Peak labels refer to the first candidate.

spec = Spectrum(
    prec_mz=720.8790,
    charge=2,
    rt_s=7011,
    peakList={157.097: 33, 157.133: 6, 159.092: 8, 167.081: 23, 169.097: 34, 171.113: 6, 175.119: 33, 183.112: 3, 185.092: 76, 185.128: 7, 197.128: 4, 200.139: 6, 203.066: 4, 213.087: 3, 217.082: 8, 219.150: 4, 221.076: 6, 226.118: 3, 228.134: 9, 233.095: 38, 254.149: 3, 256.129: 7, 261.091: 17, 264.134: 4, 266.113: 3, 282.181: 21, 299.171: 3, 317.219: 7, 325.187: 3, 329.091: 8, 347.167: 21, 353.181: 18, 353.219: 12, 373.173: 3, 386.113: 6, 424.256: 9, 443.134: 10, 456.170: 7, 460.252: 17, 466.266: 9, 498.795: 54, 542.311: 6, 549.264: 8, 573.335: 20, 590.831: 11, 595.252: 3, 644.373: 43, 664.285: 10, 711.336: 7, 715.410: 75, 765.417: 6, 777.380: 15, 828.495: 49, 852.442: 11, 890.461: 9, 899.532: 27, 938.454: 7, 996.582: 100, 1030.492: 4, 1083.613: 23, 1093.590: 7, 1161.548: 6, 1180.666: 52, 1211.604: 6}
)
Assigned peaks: [(996.582, "y10"), (185.092, "PS internal"), (715.410, "y7"), (498.795, "y10^2"), (1180.666, "y12"), (828.495, "y8"), (644.373, "y6"), (233.095, "a2"), (169.097, "PA internal"), (157.097, "PS-CO internal"), (175.119, "y1"), (899.532, "y9"), (1083.613, "y11"), (167.081, "PS-H2O internal"), (347.167, "y3"), (282.181, "PAL internal"), (573.335, "y5"), (353.181, "PSPA internal"), (460.252, "y4"), (261.091, "b2"), (353.219, "PALA internal"), (466.266, "PSPAL internal"), (424.256, "PALAA internal"), (256.129, "SPA internal"), (185.128, "AL internal"), (171.113, "LG internal"), (157.133, "AL-CO internal"), (542.311, "y11^2"), (595.252, "b6-H2O")]
Match: EMPSPALAALLGDR
Probability correct: 99%
Chemical formula: C62H105N17O20S
Mass error: -0.6 ppm
Bond coverage: 11 of 13
Protein: Serine protease, subtilase family (SPOA0205, Q5LL24)
Protein positions: 493-506
Organism: Ruegeria pomeroyi
Residues the ladder does not order: E1-M2, G12-D13

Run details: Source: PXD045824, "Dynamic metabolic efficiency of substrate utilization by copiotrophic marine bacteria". Species listed for the study: Alteromonas macleodii and Ruegeria pomeroyi DSS-3. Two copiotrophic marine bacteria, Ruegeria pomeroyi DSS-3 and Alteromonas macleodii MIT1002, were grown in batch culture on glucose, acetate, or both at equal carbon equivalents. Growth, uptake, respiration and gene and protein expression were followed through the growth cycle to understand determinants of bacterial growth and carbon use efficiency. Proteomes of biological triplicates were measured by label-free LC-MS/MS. The sample: strain: DSS-3; material: cells; medium: acetate. The digest was prepared with trypsin. The instrument was Orbitrap Fusion.